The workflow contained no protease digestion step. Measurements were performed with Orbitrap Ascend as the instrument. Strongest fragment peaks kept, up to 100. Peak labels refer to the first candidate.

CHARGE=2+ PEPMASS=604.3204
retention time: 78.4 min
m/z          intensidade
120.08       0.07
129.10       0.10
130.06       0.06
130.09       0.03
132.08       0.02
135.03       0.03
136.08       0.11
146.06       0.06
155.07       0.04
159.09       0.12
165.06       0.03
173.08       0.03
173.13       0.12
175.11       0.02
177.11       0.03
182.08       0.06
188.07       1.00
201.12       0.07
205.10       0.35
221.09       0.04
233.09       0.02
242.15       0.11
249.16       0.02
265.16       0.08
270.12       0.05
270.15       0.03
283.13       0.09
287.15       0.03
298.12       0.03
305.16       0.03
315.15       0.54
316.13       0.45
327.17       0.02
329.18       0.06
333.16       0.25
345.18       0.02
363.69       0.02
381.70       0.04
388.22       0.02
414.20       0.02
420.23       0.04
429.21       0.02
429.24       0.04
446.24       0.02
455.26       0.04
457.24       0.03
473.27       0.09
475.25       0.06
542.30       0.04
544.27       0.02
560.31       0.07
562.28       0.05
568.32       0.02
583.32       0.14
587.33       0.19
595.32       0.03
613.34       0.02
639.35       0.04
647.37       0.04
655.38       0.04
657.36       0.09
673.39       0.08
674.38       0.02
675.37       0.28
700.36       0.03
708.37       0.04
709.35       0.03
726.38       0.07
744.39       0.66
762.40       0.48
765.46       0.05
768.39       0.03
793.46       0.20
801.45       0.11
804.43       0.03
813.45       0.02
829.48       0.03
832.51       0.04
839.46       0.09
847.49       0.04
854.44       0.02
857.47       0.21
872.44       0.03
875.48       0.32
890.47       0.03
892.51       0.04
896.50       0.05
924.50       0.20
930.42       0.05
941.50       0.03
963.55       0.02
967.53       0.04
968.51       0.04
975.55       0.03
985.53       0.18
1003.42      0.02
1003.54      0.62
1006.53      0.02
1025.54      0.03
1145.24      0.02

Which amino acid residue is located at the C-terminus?
W (tryptophan).

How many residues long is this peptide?
It contains 11 residues.

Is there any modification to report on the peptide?
No modification to report.

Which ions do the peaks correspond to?
205.10 = y1 +W, 333.16 = y2 +Q, 446.24 = y3 +I, 388.22 = b4, 475.25 = b5 +S, 562.28 = b6 +S, 675.37 = b7 +I, 762.40 = b8 +S, 381.70 = b8++, 875.48 = b9 +I, 1003.54 = b10 +Q, 315.15 = y2-H2O, 316.13 = y2-NH3, 429.21 = y3-NH3, 457.24 = b5-H2O, 544.27 = b6-H2O, 657.36 = b7-H2O, 329.18 = b7-H2O++, 744.39 = b8-H2O, 857.47 = b9-H2O, 429.24 = b9-H2O++, 985.53 = b10-H2O, 175.11 = a2, 647.37 = a7, 847.49 = a9, 975.55 = a10, 595.32 = p-H2O++, 173.13 = int. SI-CO, 201.12 = int. SI, 242.15 = int. IQ, 345.18 = int. GSSI, 159.09 = imm(W)

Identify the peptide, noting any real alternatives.
TTKGSSISIQW
Certainty: confident, 99%
Likely co-fragmented peptide: RSLPEPLMTY, charge 2, m/z 603.81; its peaks: 182.08 = y1, 283.13 = y2, 583.32 = b5, 793.46 = b7, 924.50 = b8, 1025.54 = b9